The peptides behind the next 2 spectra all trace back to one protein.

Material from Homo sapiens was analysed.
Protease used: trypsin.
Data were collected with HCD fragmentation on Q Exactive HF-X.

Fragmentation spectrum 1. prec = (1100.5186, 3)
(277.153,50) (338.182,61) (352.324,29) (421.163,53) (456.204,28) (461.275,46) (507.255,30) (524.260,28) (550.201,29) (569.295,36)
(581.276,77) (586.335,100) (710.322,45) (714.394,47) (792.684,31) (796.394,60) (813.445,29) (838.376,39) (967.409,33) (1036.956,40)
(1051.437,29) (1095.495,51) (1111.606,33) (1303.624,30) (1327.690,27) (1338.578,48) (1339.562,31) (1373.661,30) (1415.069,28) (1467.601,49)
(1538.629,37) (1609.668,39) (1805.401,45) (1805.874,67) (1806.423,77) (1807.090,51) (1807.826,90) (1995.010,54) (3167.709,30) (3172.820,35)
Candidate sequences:
1. YLIALYTKDEYFAVAAENEQEQEGWYR (99%)
Peak labels:
277.153 b2+
338.182 y2+
461.275 b4+
524.260 y3+
581.276 y4+
710.322 y5+
796.394 b13++
838.376 y6+
967.409 y7+
1036.956 y17-NH3++
1095.495 y8+
1338.578 y10+
1373.661 b11+
1467.601 y11+
1538.629 y12+
1609.668 y13+

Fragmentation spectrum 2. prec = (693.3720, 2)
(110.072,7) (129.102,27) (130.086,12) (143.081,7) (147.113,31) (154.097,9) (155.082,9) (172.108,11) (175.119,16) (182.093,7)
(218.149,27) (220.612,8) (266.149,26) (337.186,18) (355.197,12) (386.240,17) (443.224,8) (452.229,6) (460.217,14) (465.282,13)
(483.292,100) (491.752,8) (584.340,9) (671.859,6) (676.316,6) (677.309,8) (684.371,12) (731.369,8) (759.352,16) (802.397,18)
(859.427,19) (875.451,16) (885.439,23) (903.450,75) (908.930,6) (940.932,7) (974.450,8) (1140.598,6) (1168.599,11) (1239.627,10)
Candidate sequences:
1. SRTDSLAATPPAAK (99%)
Peak labels:
129.102 y1-H2O+
130.086 y1-NH3+
143.081 internal AA
147.113 y1+
218.149 y2+
266.149 internal PPA
337.186 internal PPAA
355.197 y8-NH3++
386.240 y4+
443.224 b9-H2O++
452.229 b9++
460.217 b4+
483.292 y5+
491.752 b10-H2O++
584.340 y6+
684.371 precursor-H2O++
731.369 b7+
802.397 b8+
875.451 a9+
885.439 b9-H2O+
903.450 b9+
1140.598 a12+
1168.599 b12+
1239.627 b13+

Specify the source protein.
Insulin receptor substrate 2 (IRS2, Q9Y4H2).

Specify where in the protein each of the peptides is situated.
YLIALYTKDEYFAVAAENEQEQEGWYR (111-137), SRTDSLAATPPAAK (342-355).

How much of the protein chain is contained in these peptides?
They cover 41 of 1338 residues (3%).